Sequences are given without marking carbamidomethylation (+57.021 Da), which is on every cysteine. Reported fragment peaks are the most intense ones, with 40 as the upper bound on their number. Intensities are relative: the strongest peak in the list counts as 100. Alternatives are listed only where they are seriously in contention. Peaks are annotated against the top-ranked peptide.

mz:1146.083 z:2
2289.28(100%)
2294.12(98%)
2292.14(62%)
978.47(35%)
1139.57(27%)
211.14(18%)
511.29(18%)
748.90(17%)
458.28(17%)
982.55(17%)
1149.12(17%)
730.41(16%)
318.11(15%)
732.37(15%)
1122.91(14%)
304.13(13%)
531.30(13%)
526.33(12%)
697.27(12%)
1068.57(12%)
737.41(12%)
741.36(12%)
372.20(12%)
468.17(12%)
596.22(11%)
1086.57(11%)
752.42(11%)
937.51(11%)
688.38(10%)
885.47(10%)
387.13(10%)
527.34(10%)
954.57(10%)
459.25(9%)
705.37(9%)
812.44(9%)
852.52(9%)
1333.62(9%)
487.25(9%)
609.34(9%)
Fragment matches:
468.17	y4
697.27	y6 +TQ
978.47	y9 +PAL
1086.57	b10
1068.57	b10-H2O
Shortlist:
1) VFPIPTNAM(+15.99)VLNPALTQNDGY	0.60

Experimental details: Origin (species): Flavobacterium johnsoniae. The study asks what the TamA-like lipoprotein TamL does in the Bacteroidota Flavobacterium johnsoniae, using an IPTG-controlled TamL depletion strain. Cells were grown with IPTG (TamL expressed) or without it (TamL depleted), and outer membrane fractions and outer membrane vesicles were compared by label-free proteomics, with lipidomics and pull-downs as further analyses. The sample was digested using trypsin. The peptides were measured on timsTOF Pro.